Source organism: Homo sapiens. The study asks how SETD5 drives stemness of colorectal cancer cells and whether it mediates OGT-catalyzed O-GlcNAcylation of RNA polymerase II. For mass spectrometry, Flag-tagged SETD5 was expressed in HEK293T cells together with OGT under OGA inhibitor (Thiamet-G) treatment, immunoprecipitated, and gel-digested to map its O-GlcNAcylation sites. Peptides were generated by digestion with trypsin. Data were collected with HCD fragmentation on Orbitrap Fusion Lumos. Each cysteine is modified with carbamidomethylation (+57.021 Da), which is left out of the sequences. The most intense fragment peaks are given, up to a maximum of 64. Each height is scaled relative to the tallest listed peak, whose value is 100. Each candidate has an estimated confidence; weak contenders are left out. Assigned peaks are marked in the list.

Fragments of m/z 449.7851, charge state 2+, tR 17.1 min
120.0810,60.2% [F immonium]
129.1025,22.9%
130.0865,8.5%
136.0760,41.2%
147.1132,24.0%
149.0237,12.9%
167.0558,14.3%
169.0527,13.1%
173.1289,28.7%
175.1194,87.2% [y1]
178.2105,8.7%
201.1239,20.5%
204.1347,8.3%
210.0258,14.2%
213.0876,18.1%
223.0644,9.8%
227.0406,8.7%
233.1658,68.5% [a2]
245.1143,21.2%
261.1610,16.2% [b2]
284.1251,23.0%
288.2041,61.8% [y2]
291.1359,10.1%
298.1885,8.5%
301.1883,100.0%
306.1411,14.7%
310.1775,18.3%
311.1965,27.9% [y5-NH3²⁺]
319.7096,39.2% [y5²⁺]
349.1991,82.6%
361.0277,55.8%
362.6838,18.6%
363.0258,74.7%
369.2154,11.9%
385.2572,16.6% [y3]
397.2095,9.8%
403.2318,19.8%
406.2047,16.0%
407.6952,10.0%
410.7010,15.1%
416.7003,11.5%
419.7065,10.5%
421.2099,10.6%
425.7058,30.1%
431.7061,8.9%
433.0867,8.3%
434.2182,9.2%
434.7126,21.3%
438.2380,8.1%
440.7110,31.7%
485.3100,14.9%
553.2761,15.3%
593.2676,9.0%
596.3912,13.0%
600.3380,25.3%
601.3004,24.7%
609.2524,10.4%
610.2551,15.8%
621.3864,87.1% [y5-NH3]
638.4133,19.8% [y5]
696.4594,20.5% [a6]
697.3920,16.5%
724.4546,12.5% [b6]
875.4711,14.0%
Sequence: FLPRPIR
Match confidence: 0.70
Precursor neutral mass: 897.556 Da